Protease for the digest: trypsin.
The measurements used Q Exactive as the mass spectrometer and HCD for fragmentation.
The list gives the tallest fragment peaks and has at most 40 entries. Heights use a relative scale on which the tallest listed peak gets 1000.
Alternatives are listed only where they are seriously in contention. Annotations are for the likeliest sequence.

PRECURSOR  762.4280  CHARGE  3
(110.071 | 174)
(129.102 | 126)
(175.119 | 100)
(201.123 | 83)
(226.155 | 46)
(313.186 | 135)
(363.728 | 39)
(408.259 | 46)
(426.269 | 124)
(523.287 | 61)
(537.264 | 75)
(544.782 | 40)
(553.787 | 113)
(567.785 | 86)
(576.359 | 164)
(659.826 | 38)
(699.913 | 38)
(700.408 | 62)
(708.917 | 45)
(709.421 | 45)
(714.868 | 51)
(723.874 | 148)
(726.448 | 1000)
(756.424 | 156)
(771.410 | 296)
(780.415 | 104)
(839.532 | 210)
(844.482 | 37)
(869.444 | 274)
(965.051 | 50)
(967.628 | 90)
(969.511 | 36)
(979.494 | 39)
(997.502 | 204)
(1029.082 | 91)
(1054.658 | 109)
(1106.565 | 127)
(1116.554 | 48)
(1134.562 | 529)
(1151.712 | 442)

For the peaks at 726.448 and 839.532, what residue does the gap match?
That is a gap of 113.084, so it matches leucine or isoleucine (L/I) (residue mass 113.084).

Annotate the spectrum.
* 175.119 = y1 +R
* 726.448 = y6
* 363.728 = y6++
* 839.532 = y7 +I
* 967.628 = y8 +K
* 1054.658 = y9 +S
* 1151.712 = y10 +P
* 576.359 = y10++
* 708.917 = y12++ +QH
* 844.482 = y14++ +RD
* 965.051 = y16++ +QI
* 1029.082 = y17++ +Q
* 869.444 = b7
* 997.502 = b8 +Q
* 1134.562 = b9 +H
* 567.785 = b9++
* 659.826 = b11++ +PS
* 723.874 = b12++ +K
* 780.415 = b13++ +I
* 709.421 = y6-NH3
* 699.913 = y12-H2O++
* 700.408 = y12-NH3++
* 979.494 = b8-H2O
* 1116.554 = b9-H2O
* 714.868 = b12-H2O++
* 771.410 = b13-H2O++
* 201.123 = a2
* 969.511 = a8
* 1106.565 = a9
* 756.424 = precursor-H2O+++
* 313.186 = internal-PSK
* 426.269 = internal-PSKI
* 110.071 = immonium H

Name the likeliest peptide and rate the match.
- EVQQIRDQHPSKIPVIIER, confident, 99%

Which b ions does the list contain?
b7, b8, b9, b11, b12 and b13.